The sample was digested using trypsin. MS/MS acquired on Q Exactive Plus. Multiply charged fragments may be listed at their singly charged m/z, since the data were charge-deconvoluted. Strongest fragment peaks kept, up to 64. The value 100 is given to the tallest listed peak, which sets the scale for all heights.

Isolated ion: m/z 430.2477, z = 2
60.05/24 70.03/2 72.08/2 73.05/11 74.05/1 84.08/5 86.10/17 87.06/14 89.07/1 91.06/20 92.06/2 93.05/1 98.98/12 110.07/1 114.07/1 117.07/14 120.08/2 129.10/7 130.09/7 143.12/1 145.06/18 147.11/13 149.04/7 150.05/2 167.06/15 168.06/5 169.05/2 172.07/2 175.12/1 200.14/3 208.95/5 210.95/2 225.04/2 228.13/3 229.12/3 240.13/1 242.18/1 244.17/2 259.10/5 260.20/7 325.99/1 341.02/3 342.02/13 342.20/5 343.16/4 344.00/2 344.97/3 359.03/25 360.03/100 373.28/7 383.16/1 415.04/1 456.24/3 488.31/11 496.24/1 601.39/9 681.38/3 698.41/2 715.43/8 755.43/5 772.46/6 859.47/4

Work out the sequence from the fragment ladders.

The precursor appears at m/z 430.2477 with charge 2+; its neutral mass is 858.481 Da.

y fragments, read from the C-terminus, starting with one water and one proton (19.018):
y1 147.11: +128.09 = K
y2 260.20: +113.09 = L/I
y3 373.28: +113.08 = L/I
y4 488.31: +115.03 = D
y5 601.39: +113.08 = L/I
y6 715.43: +114.04 = N
y7 772.46: +57.03 = G
Spacing between the final y ion and MH+: 87.03 = S

Starting from a proton (1.007), the b series reads from the N-terminus:
b2 145.06: +144.05 = a gap consistent with G + S
b3 259.10: +114.04 = N

It matches SGNIDLLK, which is 858.481 Da by calculation. Telling L from I takes more than these masses.

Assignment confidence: 0.99
Assigned peaks:
a1	60.05
imm(K-NH3)	84.08
imm(L/I)	86.10
imm(N)	87.06
a2	117.07
y1-H2O	129.10
y1-NH3	130.09
b2	145.06
y1	147.11
y2-H2O	242.18
b3	259.10
y2	260.20
int. IDL	342.20
int. NID	343.16
y3	373.28
int. NIDL	456.24
y4	488.31
y5	601.39
y6-NH3	698.41
y6	715.43
y7-NH3	755.43
y7	772.46